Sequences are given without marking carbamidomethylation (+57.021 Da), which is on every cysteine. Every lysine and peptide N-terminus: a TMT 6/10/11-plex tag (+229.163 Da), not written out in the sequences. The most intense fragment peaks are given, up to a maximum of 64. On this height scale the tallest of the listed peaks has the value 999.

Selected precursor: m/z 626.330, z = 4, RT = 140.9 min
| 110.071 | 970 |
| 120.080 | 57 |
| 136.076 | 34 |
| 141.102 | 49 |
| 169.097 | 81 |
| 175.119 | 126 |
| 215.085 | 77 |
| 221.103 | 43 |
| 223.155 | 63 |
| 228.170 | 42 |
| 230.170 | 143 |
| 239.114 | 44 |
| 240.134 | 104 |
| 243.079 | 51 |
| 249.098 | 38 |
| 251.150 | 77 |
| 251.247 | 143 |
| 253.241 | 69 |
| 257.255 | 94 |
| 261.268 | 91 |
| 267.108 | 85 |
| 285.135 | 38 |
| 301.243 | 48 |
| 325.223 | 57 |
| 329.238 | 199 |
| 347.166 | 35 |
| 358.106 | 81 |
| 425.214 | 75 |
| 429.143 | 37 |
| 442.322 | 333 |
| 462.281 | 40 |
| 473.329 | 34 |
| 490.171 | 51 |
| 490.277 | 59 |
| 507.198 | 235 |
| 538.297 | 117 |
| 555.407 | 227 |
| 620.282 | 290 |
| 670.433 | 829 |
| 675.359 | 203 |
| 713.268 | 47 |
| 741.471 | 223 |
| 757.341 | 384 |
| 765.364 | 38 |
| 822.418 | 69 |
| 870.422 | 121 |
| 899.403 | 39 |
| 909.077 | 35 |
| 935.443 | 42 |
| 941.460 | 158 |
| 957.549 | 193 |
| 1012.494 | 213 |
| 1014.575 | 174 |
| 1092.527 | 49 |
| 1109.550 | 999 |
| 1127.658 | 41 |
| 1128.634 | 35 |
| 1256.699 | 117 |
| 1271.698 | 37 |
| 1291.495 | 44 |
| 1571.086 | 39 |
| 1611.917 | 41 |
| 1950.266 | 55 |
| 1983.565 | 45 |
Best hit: VLLDATDGLEHPAAIHICGDR
Certainty: 99%
Modified residues: only the fixed ones; Calculated monoisotopic mass: 2501.2899 Da; Observed mass: 2501.291 Da; Residues whose order the peaks leave open: T6-D7, G19-D20
Assignments: 110.071 Imm-H | 141.102 internal-PA-CO | 169.097 internal-PA | 175.119 y1 | 223.155 internal-IH-CO | 230.170 intact tag | 239.114 internal-EH-CO | 240.134 internal-PAA | 249.098 internal-EH-H2O | 251.150 internal-IH | 267.108 internal-EH | 301.243 a1 | 329.238 b1 | 347.166 y3 | 442.322 b2 | 490.171 y4-NH3 | 490.277 internal-PAAIH | 507.198 y4 | 555.407 b3 | 620.282 y5 | 670.433 b4 | 741.471 b5 | 757.341 y6 | 870.422 y7 | 941.460 y8 | 957.549 b7 | 1012.494 y9 | 1014.575 b8 | 1092.527 y10-NH3 | 1109.550 y10 | 1127.658 b9 | 1256.699 b10

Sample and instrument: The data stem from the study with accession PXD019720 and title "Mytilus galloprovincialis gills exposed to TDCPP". The sample comes from Mytilus galloprovincialis. Experimental condition: run type: fraction series; material: gills; mixed conditions: control, solvent control (acetone) and TDCPP 10 µg/L at 7 and 28 days; extract: high pH reversed-phase peptide fraction; fraction: fraction 4. Proteolysis: trypsin. MS used: LTQ Orbitrap Elite.